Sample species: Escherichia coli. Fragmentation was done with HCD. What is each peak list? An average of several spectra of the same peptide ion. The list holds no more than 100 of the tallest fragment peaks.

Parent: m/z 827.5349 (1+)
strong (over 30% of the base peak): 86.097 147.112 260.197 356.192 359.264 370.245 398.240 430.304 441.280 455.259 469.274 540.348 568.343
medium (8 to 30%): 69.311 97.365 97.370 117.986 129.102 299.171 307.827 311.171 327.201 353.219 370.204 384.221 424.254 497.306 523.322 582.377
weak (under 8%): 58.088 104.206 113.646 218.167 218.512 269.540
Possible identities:
  LAGGVAVIK (99%)
Elemental formula: C38H70N10O10
Calculated mass: 826.5276 Da
Cleavages seen: 5 of 8
Taxon: Escherichia coli
Order taken from the database: L1-G4
Ions assigned: y1 at 147.112; y2 at 260.197; y3 at 359.264; y4 at 430.304; b4 at 299.171; b5 at 398.240; b6 at 469.274; b7 at 568.343; y1-H2O at 129.102; a5 at 370.245; a6 at 441.280; a7 at 540.348; internal-GVAV at 327.201; Imm-L/I at 86.097